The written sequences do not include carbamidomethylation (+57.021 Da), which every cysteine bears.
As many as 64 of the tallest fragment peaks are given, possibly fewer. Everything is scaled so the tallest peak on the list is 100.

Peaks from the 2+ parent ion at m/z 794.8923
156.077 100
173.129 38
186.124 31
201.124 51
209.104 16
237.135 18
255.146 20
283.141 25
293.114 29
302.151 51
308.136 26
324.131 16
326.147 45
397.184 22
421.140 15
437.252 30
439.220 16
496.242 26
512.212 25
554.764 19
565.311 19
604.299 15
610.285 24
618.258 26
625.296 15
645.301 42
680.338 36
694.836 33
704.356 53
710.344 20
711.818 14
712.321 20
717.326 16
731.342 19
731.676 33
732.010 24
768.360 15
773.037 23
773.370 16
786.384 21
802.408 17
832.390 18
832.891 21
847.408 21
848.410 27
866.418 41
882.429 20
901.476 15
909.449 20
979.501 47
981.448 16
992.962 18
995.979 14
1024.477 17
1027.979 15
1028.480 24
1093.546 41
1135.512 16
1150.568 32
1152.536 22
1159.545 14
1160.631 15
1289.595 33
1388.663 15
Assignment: TVVHQDWLNGKEY
Confidence in the match: 99%
Mods: none
Formula: C72H105N19O22
Monoisotopic mass: 1587.7682 Da
Precursor error: +1.2 ppm
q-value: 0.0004
Protein match: Immunoglobulin heavy constant gamma 2 (IGHG2, P01859)
Position in protein: 186-198
Precursor neutral mass: 1587.770 Da
Order not fixed by the main ion series: T1-V2, K11-E12
Annotated peaks:
439.220 → y3+
496.242 → y4+
610.285 → y5+
909.449 → y7+
1024.477 → y8+
1152.536 → y9+
1289.595 → y10+
645.301 → y10++
1388.663 → y11+
694.836 → y11++
201.124 → b2+
437.252 → b4+
565.311 → b5+
680.338 → b6+
866.418 → b7+
979.501 → b8+
1093.546 → b9+
1150.568 → b10+
704.356 → b12++
293.114 → y2-H2O+
1135.512 → y9-NH3+
848.410 → b7-H2O+
173.129 → a2+
786.384 → precursor-NH3++
186.124 → int GK
237.135 → int VH

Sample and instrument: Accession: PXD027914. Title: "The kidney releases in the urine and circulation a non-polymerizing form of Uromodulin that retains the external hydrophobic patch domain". The biological material was derived from Homo sapiens. Sample conditions: method: Orbitrap Fusion Lumos, chymotrypsin digest, EThcD. The proteins had been digested by chymotrypsin. Which fragmentation method? HCD.